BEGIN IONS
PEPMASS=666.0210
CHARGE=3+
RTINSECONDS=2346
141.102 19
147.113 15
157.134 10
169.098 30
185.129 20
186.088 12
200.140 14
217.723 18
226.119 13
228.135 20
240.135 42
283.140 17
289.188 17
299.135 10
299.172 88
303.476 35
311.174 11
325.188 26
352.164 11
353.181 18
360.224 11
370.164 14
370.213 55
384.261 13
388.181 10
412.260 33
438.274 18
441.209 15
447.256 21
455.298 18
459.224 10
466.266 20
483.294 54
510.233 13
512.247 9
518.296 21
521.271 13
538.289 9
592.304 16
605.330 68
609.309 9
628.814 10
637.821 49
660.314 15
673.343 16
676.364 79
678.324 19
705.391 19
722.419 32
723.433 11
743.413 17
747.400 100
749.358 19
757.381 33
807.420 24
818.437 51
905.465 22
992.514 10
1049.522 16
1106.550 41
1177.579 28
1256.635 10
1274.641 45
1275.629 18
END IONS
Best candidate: IANLAPAAPAGGSSAAASASAAAK, probability 99%
Monoisotopic mass: 1995.0385 Da
Precursor mass error: +1.3 ppm
Cleavages seen: 20 of 23
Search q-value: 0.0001
Neutral mass: 1995.041 Da
Order not fixed by the main ion series: I1-A2, P6-A7
Peak assignments:
141.102,int. AP-CO
147.113,y1
157.134,a2
169.098,int. AP
185.129,b2
186.088,int. AN
200.140,y2-H2O
226.119,int. PAG
228.135,int. NL
240.135,int. APA
283.140,int. PAGG
289.188,y3
299.172,b3
311.174,int. APAA
360.224,y4
384.261,a4
412.260,b4
447.256,y5
455.298,a5
466.266,b5-NH3
483.294,b5
518.296,y6
605.330,y7
628.814,y16-H2O 2+
637.821,y16 2+
673.343,y17 2+
676.364,y8
705.391,b8-NH3
722.419,b8
747.400,y9
757.381,y19 2+
818.437,y10
905.465,y11
992.514,y12
1049.522,y13
1106.550,y14
1177.579,y15
1256.635,y16-H2O
1274.641,y16

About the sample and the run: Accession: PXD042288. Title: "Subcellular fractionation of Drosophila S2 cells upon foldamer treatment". Organism(s): Drosophila melanogaster. The sample: material: cultured cells; medium: Schneider's Drosophila medium; time: 48 h. Digested with trypsin. Spectra were recorded on Q Exactive HF using HCD fragmentation.